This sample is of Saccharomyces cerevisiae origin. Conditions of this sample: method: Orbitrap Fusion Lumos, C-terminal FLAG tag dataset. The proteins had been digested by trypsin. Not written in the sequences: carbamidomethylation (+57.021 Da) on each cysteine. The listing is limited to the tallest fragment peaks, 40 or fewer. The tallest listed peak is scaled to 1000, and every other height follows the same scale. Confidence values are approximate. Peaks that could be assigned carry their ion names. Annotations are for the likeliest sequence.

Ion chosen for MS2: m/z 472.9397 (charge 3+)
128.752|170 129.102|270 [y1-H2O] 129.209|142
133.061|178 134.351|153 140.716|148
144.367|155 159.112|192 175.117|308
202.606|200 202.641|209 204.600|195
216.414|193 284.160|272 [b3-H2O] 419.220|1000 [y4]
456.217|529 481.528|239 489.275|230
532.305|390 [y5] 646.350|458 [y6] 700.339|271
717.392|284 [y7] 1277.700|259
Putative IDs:
  TSLITALANITGNK | high, 90%
Modified residues: none | Chemical formula: C61H109N17O21 | Theoretical neutral mass: 1415.7984 Da | Intensity explained: 41% | Bonds covered: 4 of 13 | Organism: Saccharomyces cerevisiae | Order not fixed by the main ion series: T1-L7, T11-K14